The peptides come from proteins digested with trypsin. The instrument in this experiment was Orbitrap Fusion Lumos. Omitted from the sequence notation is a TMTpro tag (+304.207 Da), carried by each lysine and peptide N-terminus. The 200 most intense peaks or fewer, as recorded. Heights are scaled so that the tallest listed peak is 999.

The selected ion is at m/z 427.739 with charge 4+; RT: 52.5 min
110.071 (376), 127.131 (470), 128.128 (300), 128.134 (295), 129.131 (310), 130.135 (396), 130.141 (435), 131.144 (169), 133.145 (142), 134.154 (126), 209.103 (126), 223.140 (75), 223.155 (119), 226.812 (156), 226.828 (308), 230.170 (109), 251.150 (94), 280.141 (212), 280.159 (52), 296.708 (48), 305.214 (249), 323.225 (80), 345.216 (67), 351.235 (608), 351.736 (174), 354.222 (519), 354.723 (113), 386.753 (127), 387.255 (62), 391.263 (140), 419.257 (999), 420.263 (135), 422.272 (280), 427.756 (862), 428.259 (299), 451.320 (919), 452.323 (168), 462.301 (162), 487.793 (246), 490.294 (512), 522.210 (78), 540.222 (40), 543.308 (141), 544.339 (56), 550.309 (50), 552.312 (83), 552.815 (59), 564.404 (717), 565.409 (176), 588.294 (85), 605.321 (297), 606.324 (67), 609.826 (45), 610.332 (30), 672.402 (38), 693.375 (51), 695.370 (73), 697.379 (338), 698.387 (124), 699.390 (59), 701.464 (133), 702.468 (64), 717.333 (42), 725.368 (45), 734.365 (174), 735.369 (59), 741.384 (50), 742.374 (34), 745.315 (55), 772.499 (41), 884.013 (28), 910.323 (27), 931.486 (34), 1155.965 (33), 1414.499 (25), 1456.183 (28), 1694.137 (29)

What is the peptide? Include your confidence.
NADEMAAHLK
Estimated probability: 0.99
Next best: none close

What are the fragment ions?
* 110.071 = immonium H
* 127.131 = reporter ion
* 128.128 = reporter ion
* 128.134 = reporter ion
* 129.131 = reporter ion
* 130.135 = reporter ion
* 130.141 = reporter ion
* 131.144 = reporter ion
* 133.145 = reporter ion
* 134.154 = reporter ion
* 209.103 = internal AH
* 223.155 = internal HL-CO
* 251.150 = internal HL
* 280.141 = internal AAH
* 305.214 = cleaved tag
* 351.235 = y3²⁺
* 351.736 = y3²⁺+i
* 386.753 = y4²⁺
* 387.255 = y4²⁺+i
* 391.263 = a1
* 419.257 = b1
* 420.263 = b1+i
* 422.272 = y5²⁺
* 451.320 = y1
* 452.323 = y1+i
* 462.301 = a2
* 487.793 = y6²⁺
* 490.294 = b2
* 543.308 = y7-H2O²⁺
* 552.312 = y7²⁺
* 552.815 = y7²⁺+i
* 564.404 = y2
* 565.409 = y2+i
* 588.294 = b3-NH3
* 605.321 = b3
* 606.324 = b3+i
* 609.826 = y8²⁺
* 610.332 = y8²⁺+i
* 701.464 = y3
* 702.468 = y3+i
* 717.333 = b4-NH3
* 734.365 = b4
* 735.369 = b4+i
* 772.499 = y4

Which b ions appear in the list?
b1, b2, b3 and b4.

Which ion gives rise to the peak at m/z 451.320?
The ion at m/z 451.320 is y1, corresponding to the last residue (K), charge 1+.

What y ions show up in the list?
y1, y2, y3, y4, y5, y6, y7 and y8.

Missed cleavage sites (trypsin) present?
Missed sites: 0.